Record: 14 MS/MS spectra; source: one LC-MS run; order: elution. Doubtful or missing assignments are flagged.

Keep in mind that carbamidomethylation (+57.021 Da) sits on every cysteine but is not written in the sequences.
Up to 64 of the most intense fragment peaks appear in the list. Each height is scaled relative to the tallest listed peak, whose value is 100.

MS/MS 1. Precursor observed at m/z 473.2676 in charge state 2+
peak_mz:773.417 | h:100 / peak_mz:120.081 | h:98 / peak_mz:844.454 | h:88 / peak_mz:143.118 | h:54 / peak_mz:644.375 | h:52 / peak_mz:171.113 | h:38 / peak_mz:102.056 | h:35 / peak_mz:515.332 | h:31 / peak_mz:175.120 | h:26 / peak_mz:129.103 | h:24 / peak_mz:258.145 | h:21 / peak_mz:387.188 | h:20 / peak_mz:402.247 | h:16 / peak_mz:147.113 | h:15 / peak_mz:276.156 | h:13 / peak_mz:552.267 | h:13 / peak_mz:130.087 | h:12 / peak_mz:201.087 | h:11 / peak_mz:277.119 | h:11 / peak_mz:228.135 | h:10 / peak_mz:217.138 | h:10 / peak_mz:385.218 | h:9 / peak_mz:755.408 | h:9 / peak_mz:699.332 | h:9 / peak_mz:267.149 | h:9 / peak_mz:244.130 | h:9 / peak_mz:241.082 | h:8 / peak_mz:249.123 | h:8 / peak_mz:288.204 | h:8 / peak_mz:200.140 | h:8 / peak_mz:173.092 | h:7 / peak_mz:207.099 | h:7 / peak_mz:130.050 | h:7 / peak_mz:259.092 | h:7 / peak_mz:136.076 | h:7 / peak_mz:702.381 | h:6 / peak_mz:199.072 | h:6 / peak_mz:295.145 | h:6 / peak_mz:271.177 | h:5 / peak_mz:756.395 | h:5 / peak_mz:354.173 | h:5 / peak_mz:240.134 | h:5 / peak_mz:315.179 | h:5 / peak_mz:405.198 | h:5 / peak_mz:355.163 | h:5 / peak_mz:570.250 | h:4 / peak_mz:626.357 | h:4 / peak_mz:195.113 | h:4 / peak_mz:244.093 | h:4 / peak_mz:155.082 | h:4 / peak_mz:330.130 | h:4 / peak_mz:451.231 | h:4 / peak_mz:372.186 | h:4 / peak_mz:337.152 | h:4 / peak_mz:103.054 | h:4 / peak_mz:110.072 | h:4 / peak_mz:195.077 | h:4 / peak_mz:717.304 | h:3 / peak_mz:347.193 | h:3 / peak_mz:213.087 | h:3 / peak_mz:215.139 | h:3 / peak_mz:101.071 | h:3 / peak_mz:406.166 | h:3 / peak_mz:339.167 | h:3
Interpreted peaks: none made
Top hit: no confident match
Seems to contain ions of: VAEELNIR, 2+, precursor 472.27. Ions: 171.113 b2+, 175.120 y1+, 288.204 y2+, 402.247 y3+, 515.332 y4+, 644.375 y5+, 773.417 y6+, 844.454 y7+

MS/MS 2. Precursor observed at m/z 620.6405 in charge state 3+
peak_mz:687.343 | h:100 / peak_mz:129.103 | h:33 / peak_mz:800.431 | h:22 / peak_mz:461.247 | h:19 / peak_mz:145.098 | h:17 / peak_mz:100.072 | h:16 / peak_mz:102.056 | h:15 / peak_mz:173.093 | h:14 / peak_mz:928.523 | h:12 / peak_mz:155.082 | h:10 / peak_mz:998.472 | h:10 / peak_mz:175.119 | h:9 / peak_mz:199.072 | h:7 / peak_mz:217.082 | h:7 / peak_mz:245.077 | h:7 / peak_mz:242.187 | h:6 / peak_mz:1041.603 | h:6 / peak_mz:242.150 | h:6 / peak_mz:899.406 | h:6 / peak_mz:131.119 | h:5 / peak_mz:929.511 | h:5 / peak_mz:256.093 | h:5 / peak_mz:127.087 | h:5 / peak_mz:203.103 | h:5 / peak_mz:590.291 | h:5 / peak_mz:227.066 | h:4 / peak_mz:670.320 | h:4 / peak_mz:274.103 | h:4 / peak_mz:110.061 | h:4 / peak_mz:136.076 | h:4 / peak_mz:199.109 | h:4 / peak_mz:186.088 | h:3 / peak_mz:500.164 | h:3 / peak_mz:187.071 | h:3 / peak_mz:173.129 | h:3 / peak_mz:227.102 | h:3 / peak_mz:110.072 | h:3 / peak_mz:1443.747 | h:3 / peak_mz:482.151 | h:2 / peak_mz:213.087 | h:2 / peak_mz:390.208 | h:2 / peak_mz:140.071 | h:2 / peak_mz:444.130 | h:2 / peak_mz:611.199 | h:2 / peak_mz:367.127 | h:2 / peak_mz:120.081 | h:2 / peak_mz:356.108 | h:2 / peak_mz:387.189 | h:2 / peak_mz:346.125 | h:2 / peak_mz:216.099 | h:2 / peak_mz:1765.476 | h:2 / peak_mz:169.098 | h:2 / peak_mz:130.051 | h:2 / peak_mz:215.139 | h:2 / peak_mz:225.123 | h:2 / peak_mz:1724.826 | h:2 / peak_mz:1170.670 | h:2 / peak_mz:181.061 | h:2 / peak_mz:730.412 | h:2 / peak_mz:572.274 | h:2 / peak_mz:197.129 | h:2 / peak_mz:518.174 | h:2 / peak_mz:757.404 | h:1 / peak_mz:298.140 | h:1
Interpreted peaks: none made
Top hit: unassigned

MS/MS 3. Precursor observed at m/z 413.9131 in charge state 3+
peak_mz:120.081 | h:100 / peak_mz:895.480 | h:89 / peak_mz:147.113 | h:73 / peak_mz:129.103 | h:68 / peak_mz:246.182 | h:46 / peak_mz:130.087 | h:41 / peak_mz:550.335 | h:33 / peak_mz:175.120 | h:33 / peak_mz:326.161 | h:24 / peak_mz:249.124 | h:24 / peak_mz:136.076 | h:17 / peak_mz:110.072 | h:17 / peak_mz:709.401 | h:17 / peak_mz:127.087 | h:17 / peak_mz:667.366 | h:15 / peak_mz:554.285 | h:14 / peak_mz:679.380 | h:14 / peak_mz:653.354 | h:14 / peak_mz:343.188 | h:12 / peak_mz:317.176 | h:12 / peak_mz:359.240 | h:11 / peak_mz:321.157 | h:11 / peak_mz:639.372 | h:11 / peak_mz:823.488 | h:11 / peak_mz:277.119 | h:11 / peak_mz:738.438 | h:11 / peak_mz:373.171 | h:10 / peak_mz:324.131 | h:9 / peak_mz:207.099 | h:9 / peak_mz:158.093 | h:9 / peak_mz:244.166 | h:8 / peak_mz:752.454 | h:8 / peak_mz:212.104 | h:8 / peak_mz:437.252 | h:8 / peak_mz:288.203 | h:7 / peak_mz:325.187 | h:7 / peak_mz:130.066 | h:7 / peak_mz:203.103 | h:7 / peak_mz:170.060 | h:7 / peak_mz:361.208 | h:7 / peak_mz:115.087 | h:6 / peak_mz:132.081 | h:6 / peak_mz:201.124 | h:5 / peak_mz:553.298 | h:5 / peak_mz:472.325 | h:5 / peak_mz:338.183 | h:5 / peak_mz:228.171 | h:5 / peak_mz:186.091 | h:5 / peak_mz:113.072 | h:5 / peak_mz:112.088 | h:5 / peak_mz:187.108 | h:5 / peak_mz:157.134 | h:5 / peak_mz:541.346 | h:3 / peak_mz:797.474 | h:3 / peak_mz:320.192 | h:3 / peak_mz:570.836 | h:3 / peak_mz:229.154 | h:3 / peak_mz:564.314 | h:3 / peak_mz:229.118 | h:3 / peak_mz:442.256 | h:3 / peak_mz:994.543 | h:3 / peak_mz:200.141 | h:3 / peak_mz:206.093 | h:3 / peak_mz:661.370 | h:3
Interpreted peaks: 147.113 y1+, 246.182 y2+, 361.208 y3+, 570.836 y9++, 442.256 b3+, 653.354 b5+, 994.543 b8+, 129.103 y1-H2O+, 130.087 y1-NH3+, 228.171 y2-H2O+, 229.154 y2-NH3+, 325.187 internal PNL, 553.298 internal PNLID, 554.285 internal WRPN, 112.088 Imm-R-NH3
Top hit: VWRPNLIDVK, probability 0.95
PTMs: none | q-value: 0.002

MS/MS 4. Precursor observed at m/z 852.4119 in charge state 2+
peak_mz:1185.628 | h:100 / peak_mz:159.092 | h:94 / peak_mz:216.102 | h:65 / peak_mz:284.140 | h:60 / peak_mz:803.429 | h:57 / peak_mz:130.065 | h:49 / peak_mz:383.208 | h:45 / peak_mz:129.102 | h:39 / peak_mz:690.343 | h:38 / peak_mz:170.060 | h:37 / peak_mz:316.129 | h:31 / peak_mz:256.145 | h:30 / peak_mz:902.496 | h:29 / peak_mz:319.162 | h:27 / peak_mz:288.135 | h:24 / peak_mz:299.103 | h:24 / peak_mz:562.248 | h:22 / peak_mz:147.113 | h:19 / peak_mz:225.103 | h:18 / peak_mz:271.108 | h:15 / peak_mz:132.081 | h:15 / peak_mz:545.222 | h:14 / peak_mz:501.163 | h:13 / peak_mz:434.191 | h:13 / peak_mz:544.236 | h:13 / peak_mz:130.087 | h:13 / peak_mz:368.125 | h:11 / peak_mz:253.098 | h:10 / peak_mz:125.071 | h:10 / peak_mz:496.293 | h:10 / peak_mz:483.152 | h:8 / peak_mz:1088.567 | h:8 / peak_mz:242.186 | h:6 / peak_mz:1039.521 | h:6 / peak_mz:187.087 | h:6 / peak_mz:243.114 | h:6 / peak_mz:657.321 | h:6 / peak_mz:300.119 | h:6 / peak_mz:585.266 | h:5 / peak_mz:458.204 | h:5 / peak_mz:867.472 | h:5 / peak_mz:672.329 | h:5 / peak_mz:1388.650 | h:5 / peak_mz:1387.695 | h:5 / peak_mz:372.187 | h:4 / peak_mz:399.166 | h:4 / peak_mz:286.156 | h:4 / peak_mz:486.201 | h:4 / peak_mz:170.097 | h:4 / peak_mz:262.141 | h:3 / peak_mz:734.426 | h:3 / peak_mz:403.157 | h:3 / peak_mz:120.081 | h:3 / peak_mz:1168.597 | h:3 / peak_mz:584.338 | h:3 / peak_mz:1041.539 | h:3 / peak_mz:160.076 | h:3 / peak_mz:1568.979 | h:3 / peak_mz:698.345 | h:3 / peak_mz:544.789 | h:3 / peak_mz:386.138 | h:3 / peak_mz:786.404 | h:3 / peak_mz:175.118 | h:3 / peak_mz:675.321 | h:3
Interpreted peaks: none made
Top hit: unidentified
Seems to contain ions of: WESDPWVLKQDGDK, 2+, precursor 851.91. Ions: 147.113 y1+, 262.141 y2+, 316.129 b2+, 319.162 y3+, 434.191 y4+, 562.248 y5+, 690.343 y6+, 803.429 y7+, 902.496 y8+, 1088.567 y9+, 1185.628 y10+

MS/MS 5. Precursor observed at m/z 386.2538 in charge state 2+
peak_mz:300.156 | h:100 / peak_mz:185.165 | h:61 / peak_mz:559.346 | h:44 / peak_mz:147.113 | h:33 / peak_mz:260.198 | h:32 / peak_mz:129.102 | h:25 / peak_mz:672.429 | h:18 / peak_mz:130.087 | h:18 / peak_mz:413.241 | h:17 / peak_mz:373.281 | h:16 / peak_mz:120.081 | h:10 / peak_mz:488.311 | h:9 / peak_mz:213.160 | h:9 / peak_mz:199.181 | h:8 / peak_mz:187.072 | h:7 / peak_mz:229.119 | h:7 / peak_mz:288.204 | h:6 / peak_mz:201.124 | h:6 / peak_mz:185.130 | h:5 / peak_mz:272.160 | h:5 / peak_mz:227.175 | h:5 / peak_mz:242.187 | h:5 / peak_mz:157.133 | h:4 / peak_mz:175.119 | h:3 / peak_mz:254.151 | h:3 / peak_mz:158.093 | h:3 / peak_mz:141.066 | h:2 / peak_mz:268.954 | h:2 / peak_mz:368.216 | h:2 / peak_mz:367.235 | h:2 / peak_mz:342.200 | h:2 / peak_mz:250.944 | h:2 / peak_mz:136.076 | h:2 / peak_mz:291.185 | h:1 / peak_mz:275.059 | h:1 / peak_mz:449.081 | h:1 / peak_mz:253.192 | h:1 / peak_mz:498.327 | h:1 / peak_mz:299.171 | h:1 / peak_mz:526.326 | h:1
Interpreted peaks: 147.113 y1+, 260.198 y2+, 373.281 y3+, 488.311 y4+, 559.346 y5+, 672.429 y6+, 213.160 b2+, 129.102 y1-H2O+, 130.087 y1-NH3+, 242.187 y2-H2O+, 185.165 a2+, 157.133 internal LA-CO, 185.130 internal LA, 187.072 internal AD, 199.181 internal LL-CO, 201.124 internal DL-CO, 227.175 internal LL, 229.119 internal DL, 300.156 internal LAD, 413.241 internal LADL
Top hit: VLADLLK, probability 0.95
PTMs: none | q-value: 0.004

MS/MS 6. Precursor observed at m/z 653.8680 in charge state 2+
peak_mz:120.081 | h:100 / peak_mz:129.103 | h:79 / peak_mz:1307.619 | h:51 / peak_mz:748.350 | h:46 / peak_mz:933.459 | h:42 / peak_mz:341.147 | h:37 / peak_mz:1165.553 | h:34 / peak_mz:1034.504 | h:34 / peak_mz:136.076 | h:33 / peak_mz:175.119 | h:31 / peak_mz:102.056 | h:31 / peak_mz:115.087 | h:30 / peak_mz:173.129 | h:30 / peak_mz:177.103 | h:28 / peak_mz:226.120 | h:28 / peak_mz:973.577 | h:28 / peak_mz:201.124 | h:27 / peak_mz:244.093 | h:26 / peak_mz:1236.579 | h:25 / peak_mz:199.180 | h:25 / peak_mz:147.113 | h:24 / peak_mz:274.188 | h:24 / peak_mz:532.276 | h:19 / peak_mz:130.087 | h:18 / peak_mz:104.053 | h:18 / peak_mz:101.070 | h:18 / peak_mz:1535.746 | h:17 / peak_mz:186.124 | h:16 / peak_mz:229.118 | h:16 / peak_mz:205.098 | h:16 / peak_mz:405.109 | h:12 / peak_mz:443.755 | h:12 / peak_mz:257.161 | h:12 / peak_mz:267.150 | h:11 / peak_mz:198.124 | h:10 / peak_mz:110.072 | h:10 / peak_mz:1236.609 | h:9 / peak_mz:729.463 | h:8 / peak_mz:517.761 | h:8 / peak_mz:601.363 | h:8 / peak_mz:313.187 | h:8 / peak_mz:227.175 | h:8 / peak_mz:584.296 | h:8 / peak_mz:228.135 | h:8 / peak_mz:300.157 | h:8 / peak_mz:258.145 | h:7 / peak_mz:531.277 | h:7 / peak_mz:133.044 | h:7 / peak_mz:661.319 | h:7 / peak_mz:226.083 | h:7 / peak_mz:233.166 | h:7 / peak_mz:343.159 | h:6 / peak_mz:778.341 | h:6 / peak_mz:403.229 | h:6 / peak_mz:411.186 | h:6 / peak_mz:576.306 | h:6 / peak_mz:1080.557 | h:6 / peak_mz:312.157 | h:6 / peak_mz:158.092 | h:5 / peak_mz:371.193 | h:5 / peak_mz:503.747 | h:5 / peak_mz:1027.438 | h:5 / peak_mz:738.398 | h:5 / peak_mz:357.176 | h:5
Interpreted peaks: 147.113 y1+, 738.398 y6+, 1080.557 y9+, 227.175 b2+, 129.103 y1-H2O+, 130.087 y1-NH3+, 532.276 y9-NH3++, 199.180 a2+, 102.056 Imm-E, 136.076 Imm-Y
Top hit: ILNEVEYVSIK, probability 0.45; GFEPFKAELIR, probability 0.05; something unlisted, probability 0.50
Apparently also in the isolation window: LSPQDIAAMTGKSEEEVR, 3+, precursor 654.33. Ions: 175.119 y1+, 201.124 b2+, 274.188 y2+, 403.229 y3+, 661.319 y5+, 748.350 y6+, 933.459 y8+, 1165.553 y10+, 1307.619 y12+, 1535.746 y14+

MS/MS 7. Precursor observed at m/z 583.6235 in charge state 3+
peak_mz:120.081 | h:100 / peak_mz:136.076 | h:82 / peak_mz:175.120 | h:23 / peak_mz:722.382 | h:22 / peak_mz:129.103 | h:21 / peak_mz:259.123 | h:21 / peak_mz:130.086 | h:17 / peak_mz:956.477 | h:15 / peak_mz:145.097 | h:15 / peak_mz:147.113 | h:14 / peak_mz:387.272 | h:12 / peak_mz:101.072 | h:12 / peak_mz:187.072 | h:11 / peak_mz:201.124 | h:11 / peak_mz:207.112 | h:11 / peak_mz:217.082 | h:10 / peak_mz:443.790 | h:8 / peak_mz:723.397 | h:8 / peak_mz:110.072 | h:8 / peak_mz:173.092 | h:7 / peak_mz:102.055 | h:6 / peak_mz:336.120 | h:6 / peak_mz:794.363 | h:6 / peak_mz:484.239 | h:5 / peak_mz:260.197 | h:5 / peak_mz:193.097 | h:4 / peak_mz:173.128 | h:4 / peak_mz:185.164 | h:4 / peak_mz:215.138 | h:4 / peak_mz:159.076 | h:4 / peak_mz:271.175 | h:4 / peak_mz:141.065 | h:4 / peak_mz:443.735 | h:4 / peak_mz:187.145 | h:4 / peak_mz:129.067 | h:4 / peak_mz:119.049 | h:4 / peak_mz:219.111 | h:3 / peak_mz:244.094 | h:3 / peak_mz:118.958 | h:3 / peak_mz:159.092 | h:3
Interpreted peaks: 175.120 y1+, 387.272 y3+, 722.382 y6+, 956.477 y8+, 173.092 b2+, 271.175 y2-NH3+, 484.239 b5-H2O+, 145.097 a2+, 141.065 internal AS-H2O, 159.076 internal AS, 217.082 internal SE, 336.120 internal GYD, 101.072 Imm-Q, 102.055 Imm-E, 120.081 Imm-F, 136.076 Imm-Y
Top hit: TASELYQSFGYDVIR, probability 0.85; something unlisted, probability 0.15
PTMs: none | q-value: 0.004

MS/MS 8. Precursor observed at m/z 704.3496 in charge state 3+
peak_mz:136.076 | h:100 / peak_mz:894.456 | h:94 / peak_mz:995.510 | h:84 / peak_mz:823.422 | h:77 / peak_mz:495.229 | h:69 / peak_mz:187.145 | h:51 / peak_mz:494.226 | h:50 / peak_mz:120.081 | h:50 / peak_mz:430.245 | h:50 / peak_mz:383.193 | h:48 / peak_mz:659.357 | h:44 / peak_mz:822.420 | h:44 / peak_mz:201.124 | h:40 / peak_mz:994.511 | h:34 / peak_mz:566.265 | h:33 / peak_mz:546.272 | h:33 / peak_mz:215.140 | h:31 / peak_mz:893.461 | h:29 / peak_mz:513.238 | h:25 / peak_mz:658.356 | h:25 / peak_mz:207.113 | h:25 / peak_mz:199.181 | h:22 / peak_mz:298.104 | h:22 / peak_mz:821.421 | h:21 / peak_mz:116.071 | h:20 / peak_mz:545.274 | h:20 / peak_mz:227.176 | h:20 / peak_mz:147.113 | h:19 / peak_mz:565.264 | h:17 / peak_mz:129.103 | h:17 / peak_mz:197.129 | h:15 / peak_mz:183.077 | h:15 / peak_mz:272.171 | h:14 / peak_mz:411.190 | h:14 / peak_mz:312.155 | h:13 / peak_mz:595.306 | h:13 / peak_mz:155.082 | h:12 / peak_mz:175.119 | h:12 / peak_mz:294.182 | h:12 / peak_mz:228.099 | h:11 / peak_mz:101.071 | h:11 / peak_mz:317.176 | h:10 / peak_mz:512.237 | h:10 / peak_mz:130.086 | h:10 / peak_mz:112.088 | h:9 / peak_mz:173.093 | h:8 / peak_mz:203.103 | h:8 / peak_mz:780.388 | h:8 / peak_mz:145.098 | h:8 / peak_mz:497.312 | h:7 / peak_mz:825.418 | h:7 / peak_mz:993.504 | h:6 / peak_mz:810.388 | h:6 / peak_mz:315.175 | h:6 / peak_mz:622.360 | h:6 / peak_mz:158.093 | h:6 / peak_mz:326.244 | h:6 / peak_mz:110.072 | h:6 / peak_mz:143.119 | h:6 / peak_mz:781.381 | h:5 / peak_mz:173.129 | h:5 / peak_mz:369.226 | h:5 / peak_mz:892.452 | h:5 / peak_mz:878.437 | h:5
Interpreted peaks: none made
Top hit: unknown

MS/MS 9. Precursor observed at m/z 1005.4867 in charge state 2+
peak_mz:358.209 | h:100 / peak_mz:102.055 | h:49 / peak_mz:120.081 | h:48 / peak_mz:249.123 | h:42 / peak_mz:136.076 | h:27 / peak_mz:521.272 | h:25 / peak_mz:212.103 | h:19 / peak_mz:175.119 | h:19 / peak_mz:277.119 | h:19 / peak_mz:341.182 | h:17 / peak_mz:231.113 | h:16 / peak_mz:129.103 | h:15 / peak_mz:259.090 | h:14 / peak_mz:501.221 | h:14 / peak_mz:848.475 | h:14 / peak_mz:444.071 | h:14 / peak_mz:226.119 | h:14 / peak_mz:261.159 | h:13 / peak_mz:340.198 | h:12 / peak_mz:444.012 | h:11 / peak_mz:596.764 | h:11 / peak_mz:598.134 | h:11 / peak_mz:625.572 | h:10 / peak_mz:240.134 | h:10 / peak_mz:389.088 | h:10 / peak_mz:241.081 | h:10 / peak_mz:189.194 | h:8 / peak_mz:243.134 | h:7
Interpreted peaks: none made
Top hit: unknown

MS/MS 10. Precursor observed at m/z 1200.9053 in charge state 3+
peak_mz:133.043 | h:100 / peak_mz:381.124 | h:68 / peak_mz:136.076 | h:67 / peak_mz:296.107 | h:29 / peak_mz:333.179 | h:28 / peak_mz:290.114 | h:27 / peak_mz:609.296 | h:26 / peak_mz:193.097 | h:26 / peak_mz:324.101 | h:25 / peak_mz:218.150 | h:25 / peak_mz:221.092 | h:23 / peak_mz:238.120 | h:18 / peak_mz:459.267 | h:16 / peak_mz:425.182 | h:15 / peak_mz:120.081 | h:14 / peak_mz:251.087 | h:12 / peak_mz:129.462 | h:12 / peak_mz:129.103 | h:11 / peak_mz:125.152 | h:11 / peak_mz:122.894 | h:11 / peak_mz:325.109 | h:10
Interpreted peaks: 218.150 y2+, 333.179 y3+, 609.296 y5+, 221.092 b2+, 381.124 b3+, 129.103 y1-H2O+, 193.097 a2+, 296.107 internal YC-CO, 324.101 internal YC, 120.081 Imm-F, 133.043 Imm-C(cam), 136.076 Imm-Y
Top hit: GYCYILGLTGNTIADKDIGFVEDQYNAFEDAK, probability 0.60; something unlisted, probability 0.40

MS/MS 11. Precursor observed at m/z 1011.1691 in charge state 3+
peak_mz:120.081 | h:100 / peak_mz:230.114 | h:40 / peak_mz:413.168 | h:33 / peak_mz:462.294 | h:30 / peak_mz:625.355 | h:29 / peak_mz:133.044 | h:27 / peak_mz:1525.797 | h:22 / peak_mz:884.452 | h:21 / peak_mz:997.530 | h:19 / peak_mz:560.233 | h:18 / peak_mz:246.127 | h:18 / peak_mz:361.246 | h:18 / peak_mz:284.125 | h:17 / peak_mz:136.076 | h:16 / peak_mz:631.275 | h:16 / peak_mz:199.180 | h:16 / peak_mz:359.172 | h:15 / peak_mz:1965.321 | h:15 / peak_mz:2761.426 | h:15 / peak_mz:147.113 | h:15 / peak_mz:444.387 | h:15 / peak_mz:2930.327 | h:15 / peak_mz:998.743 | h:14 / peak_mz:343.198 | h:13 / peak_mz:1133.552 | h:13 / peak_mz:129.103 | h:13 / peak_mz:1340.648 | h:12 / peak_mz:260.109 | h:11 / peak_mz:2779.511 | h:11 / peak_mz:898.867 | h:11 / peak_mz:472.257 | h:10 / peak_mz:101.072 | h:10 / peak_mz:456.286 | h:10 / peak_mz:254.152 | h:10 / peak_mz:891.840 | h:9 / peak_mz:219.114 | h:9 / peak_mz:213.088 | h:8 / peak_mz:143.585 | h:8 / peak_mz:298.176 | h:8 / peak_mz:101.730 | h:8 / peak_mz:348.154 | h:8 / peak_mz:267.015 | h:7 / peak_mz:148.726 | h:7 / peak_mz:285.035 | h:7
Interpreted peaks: 147.113 y1+, 361.246 y3+, 462.294 y4+, 625.355 y5+, 884.452 y7+, 997.530 y8+, 456.286 b5+, 129.103 y1-H2O+, 199.180 a2+, 230.114 internal SAA, 284.125 internal PDA, 343.198 internal LSAA, 348.154 internal AEF, 413.168 internal PDAE, 560.233 internal PDAEF, 631.275 internal PDAEFA, 101.072 Imm-Q, 120.081 Imm-F, 133.044 Imm-C(cam), 136.076 Imm-Y
Top hit: LLSAAFPDAEFACIGQDDLLCVYTTLK, probability 0.90
PTMs: only the fixed ones | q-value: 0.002

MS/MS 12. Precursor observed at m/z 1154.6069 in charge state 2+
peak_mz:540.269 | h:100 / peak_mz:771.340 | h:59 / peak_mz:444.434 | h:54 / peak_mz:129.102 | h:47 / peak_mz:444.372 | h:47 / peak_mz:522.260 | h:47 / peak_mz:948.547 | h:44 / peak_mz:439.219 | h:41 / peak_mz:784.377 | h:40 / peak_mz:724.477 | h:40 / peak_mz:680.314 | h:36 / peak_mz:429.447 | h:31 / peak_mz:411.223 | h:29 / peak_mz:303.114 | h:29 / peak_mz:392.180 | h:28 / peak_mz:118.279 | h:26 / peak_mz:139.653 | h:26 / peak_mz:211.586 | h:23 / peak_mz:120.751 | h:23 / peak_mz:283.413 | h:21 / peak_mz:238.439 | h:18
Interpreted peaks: none made
Top hit: unidentified

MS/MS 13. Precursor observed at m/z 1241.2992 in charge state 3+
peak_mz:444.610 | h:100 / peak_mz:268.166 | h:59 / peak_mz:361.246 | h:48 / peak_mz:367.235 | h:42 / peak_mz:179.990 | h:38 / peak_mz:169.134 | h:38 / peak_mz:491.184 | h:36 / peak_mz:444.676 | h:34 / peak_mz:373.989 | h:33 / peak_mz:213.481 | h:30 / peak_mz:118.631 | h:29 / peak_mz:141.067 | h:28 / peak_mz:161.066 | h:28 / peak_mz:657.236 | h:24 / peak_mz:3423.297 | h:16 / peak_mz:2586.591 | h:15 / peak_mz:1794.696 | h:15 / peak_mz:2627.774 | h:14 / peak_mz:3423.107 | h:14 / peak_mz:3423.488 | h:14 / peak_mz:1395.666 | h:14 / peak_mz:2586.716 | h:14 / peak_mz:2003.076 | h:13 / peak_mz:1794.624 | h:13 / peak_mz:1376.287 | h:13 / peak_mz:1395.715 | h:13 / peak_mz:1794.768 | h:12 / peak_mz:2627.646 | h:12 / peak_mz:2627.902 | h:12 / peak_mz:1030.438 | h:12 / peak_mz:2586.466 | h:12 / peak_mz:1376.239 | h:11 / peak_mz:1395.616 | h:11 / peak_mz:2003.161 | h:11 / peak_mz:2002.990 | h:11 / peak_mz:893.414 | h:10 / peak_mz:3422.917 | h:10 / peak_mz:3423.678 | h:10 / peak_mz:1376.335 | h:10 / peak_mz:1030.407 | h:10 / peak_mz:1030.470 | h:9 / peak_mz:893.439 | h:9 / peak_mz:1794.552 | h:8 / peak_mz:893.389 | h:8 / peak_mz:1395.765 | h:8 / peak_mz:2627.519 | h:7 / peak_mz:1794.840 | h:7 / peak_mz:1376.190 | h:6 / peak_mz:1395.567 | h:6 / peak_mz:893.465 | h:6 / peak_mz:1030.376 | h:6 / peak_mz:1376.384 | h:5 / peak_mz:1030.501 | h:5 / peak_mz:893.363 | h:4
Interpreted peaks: 361.246 y3+, 1395.715 y12+, 491.184 b4+, 893.414 b8+
Top hit: TMEEVFGVTAAAPVAVVAGGAAGGAAAAEEQTEFTVTLK, probability 0.30; something unlisted, probability 0.70

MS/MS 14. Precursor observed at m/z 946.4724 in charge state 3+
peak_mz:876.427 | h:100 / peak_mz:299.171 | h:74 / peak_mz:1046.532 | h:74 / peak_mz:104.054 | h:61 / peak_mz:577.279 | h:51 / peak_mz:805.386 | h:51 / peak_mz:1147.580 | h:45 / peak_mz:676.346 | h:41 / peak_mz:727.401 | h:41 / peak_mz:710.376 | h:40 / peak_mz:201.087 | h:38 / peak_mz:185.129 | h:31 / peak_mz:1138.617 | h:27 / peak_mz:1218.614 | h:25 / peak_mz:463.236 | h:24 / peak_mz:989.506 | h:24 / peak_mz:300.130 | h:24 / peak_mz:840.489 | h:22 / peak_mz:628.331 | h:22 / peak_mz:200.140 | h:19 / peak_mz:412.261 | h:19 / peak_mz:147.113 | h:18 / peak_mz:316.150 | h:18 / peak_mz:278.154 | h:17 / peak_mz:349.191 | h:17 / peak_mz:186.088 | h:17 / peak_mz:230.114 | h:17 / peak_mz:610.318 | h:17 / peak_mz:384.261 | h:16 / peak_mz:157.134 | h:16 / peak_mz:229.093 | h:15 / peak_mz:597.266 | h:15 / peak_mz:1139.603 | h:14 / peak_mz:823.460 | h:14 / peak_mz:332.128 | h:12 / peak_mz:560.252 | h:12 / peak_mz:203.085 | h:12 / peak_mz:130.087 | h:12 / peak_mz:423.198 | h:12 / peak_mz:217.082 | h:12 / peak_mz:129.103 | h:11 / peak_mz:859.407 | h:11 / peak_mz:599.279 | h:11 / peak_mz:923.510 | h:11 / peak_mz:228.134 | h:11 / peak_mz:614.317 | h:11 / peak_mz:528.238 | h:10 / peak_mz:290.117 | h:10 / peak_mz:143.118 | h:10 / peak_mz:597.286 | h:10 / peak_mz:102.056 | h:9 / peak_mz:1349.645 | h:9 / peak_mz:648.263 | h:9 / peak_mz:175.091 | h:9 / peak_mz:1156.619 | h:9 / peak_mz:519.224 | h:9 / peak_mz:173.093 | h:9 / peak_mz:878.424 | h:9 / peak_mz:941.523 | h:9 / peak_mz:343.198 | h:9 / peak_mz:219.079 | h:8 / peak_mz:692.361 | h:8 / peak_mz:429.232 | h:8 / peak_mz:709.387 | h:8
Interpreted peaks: none made
Top hit: no confident match
Seems to contain ions of: LANLSEVITQSMAEMATGIAEVNNAMK, 3+, precursor 946.14. Ions: 147.113 y1+, 185.129 b2+, 278.154 y2+, 299.171 b3+, 349.191 y3+, 463.236 y4+, 577.279 y5+, 628.331 b6+, 676.346 y6+, 727.401 b7+, 805.386 y7+, 876.427 y8+, 989.506 y9+, 1046.532 y10+, 1147.580 y11+, 1156.619 b11+, 1218.614 y12+

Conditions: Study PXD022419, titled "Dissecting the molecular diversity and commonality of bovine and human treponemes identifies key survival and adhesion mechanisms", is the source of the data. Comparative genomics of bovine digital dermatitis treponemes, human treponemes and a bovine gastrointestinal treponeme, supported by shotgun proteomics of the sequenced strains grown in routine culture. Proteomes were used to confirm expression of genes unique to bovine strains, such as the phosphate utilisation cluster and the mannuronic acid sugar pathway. Sample details: material: cell pellet. Digestion: trypsin. What were the spectra measured on? Q Exactive.